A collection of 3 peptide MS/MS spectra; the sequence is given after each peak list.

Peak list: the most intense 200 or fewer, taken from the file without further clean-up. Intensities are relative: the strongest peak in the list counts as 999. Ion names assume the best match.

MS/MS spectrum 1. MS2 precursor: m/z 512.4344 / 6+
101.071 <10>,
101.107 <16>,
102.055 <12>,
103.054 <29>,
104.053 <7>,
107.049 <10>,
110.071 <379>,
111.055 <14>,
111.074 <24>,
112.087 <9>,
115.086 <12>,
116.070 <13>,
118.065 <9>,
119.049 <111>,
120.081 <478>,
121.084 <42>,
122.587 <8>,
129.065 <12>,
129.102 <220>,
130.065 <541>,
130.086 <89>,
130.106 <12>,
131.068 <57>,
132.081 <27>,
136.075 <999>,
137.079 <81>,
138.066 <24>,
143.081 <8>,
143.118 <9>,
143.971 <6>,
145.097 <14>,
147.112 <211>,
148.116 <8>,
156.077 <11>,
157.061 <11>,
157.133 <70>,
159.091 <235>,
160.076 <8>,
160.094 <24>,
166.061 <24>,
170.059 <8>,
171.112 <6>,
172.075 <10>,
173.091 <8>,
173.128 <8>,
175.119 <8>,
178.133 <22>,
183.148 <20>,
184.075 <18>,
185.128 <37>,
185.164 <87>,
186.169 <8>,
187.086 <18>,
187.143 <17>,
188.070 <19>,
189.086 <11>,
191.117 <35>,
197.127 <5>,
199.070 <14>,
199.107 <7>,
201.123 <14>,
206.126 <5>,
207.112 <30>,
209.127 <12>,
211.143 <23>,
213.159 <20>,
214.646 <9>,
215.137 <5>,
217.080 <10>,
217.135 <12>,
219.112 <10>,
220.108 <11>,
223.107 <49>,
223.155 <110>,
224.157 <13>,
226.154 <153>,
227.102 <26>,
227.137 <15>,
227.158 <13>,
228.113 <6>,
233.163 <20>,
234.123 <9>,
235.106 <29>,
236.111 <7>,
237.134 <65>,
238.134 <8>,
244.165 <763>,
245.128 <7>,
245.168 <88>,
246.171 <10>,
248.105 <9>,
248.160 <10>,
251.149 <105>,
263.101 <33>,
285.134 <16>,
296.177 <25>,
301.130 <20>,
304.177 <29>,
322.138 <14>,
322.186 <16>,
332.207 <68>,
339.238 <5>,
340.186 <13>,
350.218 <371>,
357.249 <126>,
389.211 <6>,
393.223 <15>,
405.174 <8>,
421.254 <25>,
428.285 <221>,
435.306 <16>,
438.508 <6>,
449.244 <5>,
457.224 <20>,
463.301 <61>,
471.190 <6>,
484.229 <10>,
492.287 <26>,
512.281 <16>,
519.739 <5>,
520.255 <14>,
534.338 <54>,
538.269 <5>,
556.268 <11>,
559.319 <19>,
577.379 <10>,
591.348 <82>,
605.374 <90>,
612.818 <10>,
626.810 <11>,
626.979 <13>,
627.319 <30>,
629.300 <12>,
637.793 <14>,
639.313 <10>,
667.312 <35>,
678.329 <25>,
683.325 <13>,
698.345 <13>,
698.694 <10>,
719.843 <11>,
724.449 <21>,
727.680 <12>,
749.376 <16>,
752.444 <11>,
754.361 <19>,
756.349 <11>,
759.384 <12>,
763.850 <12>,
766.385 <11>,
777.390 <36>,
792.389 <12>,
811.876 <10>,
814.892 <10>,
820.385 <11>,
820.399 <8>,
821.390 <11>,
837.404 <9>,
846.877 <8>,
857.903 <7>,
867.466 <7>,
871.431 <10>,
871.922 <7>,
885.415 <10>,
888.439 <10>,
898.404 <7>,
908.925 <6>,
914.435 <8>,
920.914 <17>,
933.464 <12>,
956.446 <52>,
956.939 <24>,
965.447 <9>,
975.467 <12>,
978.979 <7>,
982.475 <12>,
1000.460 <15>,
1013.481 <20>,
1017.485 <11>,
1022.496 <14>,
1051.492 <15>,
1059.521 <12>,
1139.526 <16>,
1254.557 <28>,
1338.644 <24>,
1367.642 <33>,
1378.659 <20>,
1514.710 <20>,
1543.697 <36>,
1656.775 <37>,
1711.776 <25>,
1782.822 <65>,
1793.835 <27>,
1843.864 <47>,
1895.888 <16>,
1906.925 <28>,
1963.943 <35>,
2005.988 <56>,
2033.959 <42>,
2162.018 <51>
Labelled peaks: y1+ +K at 147.112; y2+ +P at 244.165; y2++ at 122.587; y3+ +L at 357.249; y4+ +A at 428.285; y4++ at 214.646; y5+ +Y at 591.348; y5++ at 296.177; b2+ +LV at 213.159; b3+ +H at 350.218; b4+ +I at 463.301; b5+ +A at 534.338; b6+ +A at 605.374; b7+ +F at 752.444; b8+ +D at 867.466; b17+ at 2005.988; y1-H2O+ at 129.102; y1-NH3+ at 130.086; y2-H2O+ at 226.154; y2-NH3+ at 227.137; y3-H2O+ at 339.238; b3-H2O+ at 332.207; a2+ at 185.164; a4+ at 435.306; a6+ at 577.379; a7+ at 724.449; internal AA-CO at 115.086; internal AA at 143.081; internal TA-CO at 145.097; internal IA-CO at 157.133; internal TA at 173.091; internal LP-CO at 183.148; internal IA at 185.128; internal DT-CO at 189.086; internal AF-CO at 191.117; internal DT-H2O at 199.070; internal PE-CO at 199.107; internal YA-CO at 207.112; internal LP at 211.143; internal DT at 217.080; internal AF at 219.112; internal HI-CO at 223.155; internal PE at 227.102; internal YA at 235.106; internal VH at 237.134; internal HI at 251.149; internal FD at 263.101; internal FH at 285.134; internal HY at 301.130; internal SYA at 322.138; internal HIA at 322.186; internal PEI at 340.186; internal HIAA at 393.223; internal AAFD at 405.174; internal VHIA at 421.254; K immonium at 101.107; E immonium at 102.055; H immonium at 110.071; R-NH3 immonium at 112.087; F immonium at 120.081; Y immonium at 136.075; W immonium at 159.091; H immonium M+1 at 111.074; F immonium M+1 at 121.084; y1-H2O+ M+1 at 130.106; Y immonium M+1 at 137.079; y1+ M+1 at 148.116; W immonium M+1 at 160.094; a2+ M+1 at 186.169; internal HI-CO M+1 at 224.157; y2-H2O+ M+1 at 227.158; internal YA M+1 at 236.111; y2+ M+1 at 245.168; y2+ M+2 at 246.171
First choice: LVHIAAFDTAFHYHRPEIWSSYALPK
Conf.: fairly high

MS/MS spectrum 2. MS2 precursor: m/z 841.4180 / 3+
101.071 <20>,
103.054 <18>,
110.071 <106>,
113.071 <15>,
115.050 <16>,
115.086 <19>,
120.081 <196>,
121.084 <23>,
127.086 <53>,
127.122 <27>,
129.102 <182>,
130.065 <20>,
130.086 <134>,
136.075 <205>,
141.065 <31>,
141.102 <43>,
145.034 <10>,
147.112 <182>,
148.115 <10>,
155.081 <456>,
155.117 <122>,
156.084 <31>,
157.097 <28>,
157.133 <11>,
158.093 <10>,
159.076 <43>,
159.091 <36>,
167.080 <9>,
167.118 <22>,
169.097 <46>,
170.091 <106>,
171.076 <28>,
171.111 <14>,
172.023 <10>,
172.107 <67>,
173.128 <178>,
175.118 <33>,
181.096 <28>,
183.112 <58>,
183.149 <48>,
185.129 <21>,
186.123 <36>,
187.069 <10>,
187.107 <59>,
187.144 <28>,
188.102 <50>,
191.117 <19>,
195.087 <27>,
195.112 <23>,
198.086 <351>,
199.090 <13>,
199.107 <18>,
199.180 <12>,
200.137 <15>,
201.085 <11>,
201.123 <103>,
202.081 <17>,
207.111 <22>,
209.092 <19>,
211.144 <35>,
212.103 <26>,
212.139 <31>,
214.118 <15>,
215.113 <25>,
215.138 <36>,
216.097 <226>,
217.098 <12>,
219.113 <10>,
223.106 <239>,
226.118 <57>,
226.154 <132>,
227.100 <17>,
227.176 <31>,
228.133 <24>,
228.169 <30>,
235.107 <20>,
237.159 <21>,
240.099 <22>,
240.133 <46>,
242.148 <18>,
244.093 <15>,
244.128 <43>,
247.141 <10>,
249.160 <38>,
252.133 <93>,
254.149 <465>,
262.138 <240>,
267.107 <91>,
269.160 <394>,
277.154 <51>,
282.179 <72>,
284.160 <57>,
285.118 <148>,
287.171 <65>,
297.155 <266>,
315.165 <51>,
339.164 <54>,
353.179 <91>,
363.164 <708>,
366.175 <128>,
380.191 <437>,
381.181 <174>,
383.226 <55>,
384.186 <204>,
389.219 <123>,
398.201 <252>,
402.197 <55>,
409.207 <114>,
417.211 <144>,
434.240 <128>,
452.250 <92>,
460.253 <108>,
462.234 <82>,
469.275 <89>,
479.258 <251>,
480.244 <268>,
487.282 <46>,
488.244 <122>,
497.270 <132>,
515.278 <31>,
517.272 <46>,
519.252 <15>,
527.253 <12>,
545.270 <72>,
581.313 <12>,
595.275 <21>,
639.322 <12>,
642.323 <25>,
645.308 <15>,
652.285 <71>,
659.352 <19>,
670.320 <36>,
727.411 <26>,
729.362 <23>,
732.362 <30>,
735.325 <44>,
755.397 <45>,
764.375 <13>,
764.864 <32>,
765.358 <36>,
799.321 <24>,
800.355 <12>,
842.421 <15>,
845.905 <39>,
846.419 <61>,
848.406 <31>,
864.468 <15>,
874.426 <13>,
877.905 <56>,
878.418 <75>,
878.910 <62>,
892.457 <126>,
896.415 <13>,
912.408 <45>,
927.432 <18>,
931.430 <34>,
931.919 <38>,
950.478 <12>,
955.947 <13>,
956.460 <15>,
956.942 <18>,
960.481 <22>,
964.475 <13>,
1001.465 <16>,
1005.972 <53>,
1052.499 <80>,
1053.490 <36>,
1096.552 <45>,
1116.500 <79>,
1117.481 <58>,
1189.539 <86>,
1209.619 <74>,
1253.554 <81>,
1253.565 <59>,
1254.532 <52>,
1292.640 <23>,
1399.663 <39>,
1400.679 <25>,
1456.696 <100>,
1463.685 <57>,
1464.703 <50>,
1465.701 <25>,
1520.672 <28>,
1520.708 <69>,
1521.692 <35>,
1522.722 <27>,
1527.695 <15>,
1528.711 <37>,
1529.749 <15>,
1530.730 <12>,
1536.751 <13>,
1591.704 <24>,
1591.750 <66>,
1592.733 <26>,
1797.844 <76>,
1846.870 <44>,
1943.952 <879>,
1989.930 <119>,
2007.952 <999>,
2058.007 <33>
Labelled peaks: y1+ +K at 147.112; y2+ +D at 262.138; y3+ +F at 409.207; y4+ +A at 480.244; y5+ +D at 595.275; y6+ +G at 652.285; y7+ +M[Oxidation] at 799.321; y8+ +L at 912.408; y10+ +GF at 1116.500; y11+ +H at 1253.565; y13+ +PI at 1463.685; y14+ +G at 1520.708; y15+ +A at 1591.750; y16++ +Y at 877.905; y18++ +GV at 955.947; y19+ +P at 2007.952; b2+ +GG at 115.050; b3+ +T at 216.097; b4+ +V at 315.165; b5+ +S at 402.197; b6+ +I at 515.278; b20++ at 964.475; y1-H2O+ at 129.102; y1-NH3+ at 130.086; y2-H2O+ at 244.128; y4-H2O+ at 462.234; y7-CH4SO+ at 735.325; y8-CH4SO+ at 848.406; y16-CH4SO++ at 845.905; y19-CH4SO+ at 1943.952; y19-H2O+ at 1989.930; y20-NH3++ at 1052.499; b3-H2O+ at 198.086; b4-H2O+ at 297.155; b5-H2O+ at 384.186; b6-H2O+ at 497.270; a3+ at 188.102; a4+ at 287.171; a6+ at 487.282; internal AGP at 226.118; internal GDA at 244.093; internal PGV at 254.149; internal PGVY at 417.211; internal PGVYAG at 545.270; H immonium at 110.071; F immonium at 120.081; Y immonium at 136.075; F immonium M+1 at 121.084; y1+ M+1 at 148.115; b3-H2O+ M+1 at 199.090; b3+ M+1 at 217.098
First choice: GGTVSIPGVYAGPIHGFLM[Oxidation]GDAFDK
Conf.: high

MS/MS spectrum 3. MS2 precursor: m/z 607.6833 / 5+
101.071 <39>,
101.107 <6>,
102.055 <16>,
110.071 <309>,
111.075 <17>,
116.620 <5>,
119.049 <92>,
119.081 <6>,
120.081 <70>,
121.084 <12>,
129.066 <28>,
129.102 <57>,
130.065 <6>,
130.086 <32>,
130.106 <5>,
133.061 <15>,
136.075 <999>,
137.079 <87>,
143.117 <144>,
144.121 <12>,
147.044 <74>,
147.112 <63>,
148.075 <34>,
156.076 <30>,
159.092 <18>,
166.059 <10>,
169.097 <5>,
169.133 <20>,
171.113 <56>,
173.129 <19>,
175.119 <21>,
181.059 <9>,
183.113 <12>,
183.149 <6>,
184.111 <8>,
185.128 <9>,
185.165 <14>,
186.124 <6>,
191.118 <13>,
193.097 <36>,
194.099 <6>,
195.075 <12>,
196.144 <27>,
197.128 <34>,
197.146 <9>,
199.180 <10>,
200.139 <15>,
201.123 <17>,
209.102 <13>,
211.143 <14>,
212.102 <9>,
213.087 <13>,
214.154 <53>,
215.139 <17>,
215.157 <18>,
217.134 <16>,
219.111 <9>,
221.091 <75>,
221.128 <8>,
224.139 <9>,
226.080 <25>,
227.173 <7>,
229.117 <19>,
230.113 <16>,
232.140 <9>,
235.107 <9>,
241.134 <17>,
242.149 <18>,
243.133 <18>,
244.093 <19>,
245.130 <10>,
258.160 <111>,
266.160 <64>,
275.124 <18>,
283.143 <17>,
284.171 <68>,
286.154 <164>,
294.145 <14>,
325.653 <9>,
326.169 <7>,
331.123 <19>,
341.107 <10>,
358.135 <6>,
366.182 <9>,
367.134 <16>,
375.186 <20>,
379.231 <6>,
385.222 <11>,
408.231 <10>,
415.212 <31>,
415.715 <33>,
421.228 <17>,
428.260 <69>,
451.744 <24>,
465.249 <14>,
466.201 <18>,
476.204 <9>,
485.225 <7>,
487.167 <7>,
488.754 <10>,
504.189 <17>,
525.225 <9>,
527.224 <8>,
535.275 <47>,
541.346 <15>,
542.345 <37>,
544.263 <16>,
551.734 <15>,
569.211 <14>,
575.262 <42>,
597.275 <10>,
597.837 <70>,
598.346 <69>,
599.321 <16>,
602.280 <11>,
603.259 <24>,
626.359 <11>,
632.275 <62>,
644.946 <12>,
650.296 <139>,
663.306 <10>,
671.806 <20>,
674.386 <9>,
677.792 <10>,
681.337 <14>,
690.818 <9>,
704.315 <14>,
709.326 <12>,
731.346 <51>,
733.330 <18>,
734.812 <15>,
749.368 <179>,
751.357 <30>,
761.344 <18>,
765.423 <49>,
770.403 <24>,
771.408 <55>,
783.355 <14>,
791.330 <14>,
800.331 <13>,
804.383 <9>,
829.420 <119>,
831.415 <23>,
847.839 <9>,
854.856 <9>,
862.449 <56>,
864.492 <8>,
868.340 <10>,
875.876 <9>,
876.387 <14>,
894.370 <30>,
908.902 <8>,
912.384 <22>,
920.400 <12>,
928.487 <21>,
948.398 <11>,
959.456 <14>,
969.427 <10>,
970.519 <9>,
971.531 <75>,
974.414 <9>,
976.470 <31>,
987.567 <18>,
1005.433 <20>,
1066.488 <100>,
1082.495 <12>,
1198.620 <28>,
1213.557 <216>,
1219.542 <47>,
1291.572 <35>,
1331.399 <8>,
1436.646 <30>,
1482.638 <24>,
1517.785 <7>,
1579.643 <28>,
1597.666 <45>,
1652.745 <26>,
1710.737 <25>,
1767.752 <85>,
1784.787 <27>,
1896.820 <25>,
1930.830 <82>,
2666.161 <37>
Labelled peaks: y1+ +K at 147.112; y2+ +H at 284.171; y3+ +H at 421.228; y4+ +N at 535.275; y5+ +D at 650.296; y5++ at 325.653; y6+ +V at 749.368; y6++ at 375.186; y7+ +L at 862.449; y8++ +N at 488.754; y8+++ at 326.169; y15+++ at 597.275; b2+ +YG at 221.091; b13+++ at 485.225; b17+ at 1930.830; y1-H2O+ at 129.102; y1-NH3+ at 130.086; y2-H2O+ at 266.160; y6-H2O+ at 731.346; y6-H2O++ at 366.182; y8-NH3+ at 959.456; y9-NH3++ at 544.263; y12-NH3++ at 709.326; a2+ at 193.097; internal GI-CO at 143.117; internal GI at 171.113; internal AF-CO at 191.118; internal TI-H2O at 197.128; internal HA at 209.102; internal TI at 215.139; internal AF at 219.111; internal EN-H2O at 226.080; internal IE at 243.133; internal EN at 244.093; internal HH at 275.124; internal TND at 331.123; internal NDQ at 358.135; internal DNH at 367.134; internal VDNH at 466.201; internal DNHH at 504.189; Q immonium at 101.071; K immonium at 101.107; E immonium at 102.055; H immonium at 110.071; F immonium at 120.081; Y immonium at 136.075; H immonium M+1 at 111.075; F immonium M+1 at 121.084; y1-H2O+ M+1 at 130.106; Y immonium M+1 at 137.079; internal GI-CO M+1 at 144.121; a2+ M+1 at 194.099
First choice: YGIENGHMETIHAFTNDQNLVDNHHK
Conf.: fairly high

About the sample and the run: Cleaved with trypsin. The spectra were recorded on Q Exactive. These are deconvoluted peaks, so an ion of higher charge, the precursor included, can appear at its 1+ m/z.